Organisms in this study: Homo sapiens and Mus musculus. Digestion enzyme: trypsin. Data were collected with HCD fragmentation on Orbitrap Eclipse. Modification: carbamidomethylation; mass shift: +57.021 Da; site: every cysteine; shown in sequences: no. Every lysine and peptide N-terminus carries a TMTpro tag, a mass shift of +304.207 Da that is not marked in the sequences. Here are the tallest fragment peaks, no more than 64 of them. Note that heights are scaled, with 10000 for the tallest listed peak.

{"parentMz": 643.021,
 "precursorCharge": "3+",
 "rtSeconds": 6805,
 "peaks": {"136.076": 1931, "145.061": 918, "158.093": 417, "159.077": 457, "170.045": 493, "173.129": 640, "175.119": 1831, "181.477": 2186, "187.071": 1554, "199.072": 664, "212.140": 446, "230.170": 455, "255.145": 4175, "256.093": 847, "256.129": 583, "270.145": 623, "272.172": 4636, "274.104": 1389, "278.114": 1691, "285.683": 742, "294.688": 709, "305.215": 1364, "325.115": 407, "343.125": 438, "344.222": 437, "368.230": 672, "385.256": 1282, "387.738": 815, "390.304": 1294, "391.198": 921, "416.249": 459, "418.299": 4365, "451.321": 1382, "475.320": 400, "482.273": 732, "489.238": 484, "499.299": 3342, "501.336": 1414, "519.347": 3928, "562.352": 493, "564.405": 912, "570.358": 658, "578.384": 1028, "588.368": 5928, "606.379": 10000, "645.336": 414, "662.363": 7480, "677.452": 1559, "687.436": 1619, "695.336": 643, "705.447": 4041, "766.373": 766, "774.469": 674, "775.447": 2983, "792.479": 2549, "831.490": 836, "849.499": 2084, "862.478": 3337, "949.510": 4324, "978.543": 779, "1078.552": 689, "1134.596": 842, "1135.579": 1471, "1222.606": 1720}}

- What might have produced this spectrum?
  LTSVSGESSLYNLPR - 0.99

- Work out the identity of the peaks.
  y1 +R at 175.119 | y2 +P at 272.172 | y3 +L at 385.256 | y4 +N at 499.299 | y5 +Y at 662.363 | y6 +L at 775.447 | y7 +S at 862.478 | y8 +S at 949.510 | y9 +E at 1078.552 | y10 +G at 1135.579 | y11 +S at 1222.606 | b1 +L at 418.299 | b2 +T at 519.347 | b3 +S at 606.379 | b4 +V at 705.447 | b5 +S at 792.479 | b6 +G at 849.499 | b7 +E at 978.543 | y1-NH3 at 158.093 | y2-NH3 at 255.145 | y3-NH3 at 368.230 | y4-NH3 at 482.273 | y5-NH3 at 645.336 | b2-H2O at 501.336 | b3-H2O at 588.368 | b4-H2O at 687.436 | b5-H2O at 774.469 | b6-H2O at 831.490 | b9-H2O at 1134.596 | a1 at 390.304 | a3 at 578.384 | a4 at 677.452 | internal SG at 145.061 | internal GE-CO at 159.077 | internal GE at 187.071 | internal SGE-H2O at 256.093 | internal SGE at 274.104 | internal YN at 278.114 | internal LYN at 391.198 | imm Y at 136.076 | intact tag at 305.215

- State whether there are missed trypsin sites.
  Missed cleavages: none.

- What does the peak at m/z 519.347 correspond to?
  m/z 519.347 is identified as b2, representing the first 2 residues (LT), charge 1+.